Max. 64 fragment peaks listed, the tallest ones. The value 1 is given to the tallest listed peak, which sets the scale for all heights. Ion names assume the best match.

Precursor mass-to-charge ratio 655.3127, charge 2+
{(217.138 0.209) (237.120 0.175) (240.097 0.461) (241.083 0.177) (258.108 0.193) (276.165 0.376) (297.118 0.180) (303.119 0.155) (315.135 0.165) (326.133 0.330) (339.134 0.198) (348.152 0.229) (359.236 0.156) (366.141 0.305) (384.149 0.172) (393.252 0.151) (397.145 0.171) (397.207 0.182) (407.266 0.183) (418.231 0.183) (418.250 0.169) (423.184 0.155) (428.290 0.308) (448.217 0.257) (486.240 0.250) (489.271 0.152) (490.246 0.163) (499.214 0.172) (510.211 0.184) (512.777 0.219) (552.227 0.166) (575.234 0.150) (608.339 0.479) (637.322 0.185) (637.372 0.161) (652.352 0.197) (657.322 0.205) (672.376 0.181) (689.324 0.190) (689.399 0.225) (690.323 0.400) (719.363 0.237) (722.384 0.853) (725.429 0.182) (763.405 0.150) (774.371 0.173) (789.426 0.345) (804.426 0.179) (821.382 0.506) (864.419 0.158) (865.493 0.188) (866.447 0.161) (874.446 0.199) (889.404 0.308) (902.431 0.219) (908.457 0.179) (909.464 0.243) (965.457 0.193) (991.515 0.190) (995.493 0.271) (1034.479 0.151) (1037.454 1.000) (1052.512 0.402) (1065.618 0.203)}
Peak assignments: b2-H2O+ (240.10), b2-NH3+ (241.08), b2+ (258.11), b3-H2O+ (297.12), b3+ (315.14), b4-H2O+ (384.15), y3+ (407.27), y5+ (608.34), y6+ (722.38), y7+ (908.46), y8+ (995.49), y9+ (1052.51)
Candidates, best first:
1) EQGSWNSNFLK [99%]
Theoretical neutral mass: 1308.6099 Da | Precursor mass error: +0.7 ppm | Cleavages seen: 6 of 10 | Measured neutral mass: 1308.611 Da | Residues the ladder does not order: E1-Q2, S7-N8, F9-K11

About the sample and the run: Sampled organism(s): Arabidopsis thaliana. Recorded for this sample: extract: IgG bead affinity purification, in-gel tryptic digest. The peptides come from proteins digested with trypsin. Measurements were performed with maXis as the instrument.